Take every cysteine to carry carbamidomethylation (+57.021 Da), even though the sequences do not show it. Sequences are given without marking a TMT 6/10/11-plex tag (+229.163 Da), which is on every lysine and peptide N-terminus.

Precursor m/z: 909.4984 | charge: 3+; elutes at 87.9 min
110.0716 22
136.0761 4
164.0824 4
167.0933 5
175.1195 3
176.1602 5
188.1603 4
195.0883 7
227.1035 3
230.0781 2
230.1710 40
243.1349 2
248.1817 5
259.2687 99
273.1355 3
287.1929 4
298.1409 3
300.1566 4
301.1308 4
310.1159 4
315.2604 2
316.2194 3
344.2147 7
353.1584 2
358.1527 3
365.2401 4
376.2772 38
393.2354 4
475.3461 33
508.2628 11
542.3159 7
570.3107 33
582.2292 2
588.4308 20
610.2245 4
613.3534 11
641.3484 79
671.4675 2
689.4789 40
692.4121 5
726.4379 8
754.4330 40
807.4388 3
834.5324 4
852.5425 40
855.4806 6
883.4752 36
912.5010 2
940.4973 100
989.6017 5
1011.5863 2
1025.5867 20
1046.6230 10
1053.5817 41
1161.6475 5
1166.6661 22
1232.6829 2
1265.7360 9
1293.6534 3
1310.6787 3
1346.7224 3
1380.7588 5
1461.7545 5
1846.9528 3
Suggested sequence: GGPEAIEGILVDNADGHYTIVK
Confidence in the match: high
Monoisotopic mass: 2725.4692 Da
Intensity explained: 82%
Backbone bonds with an ion: 20 of 21
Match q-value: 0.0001
From protein: Spore coat protein B (cotB, P07789)
Species: Bacillus subtilis
Fragment ions:
m/z 376.2772: y1
m/z 475.3461: y2
m/z 588.4308: y3
m/z 689.4789: y4
m/z 852.5425: y5
m/z 989.6017: y6
m/z 1046.6230: y7
m/z 1161.6475: y8
m/z 1232.6829: y9
m/z 1346.7224: y10
m/z 1461.7545: y11
m/z 287.1929: b1
m/z 344.2147: b2
m/z 570.3107: b4
m/z 641.3484: b5
m/z 754.4330: b6
m/z 883.4752: b7
m/z 940.4973: b8
m/z 1053.5817: b9
m/z 1166.6661: b10
m/z 1265.7360: b11
m/z 1380.7588: b12
m/z 671.4675: y4-H2O
m/z 834.5324: y5-H2O
m/z 316.2194: a2
m/z 542.3159: a4
m/z 613.3534: a5
m/z 726.4379: a6
m/z 855.4806: a7
m/z 912.5010: a8
m/z 1025.5867: a9
m/z 167.0933: internal GH-CO
m/z 195.0883: internal GH
m/z 227.1035: internal PE
m/z 230.0781: internal DN
m/z 243.1349: internal IE
m/z 273.1355: internal HY-CO
m/z 298.1409: internal PEA
m/z 300.1566: internal IEG
m/z 301.1308: internal HY
m/z 310.1159: internal DGH
m/z 358.1527: internal GHY
m/z 110.0716: imm. H
m/z 136.0761: imm. Y
m/z 230.1710: tag ion

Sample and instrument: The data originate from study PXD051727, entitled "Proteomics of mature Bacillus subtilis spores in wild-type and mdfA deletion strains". Sample organism: Bacillus subtilis PY79. Experimental condition: strain: PY79; material: mature spores; extract: high pH reversed-phase peptide fraction; fraction: 3. Protein digestion was performed with trypsin. Which instrument? Orbitrap Fusion.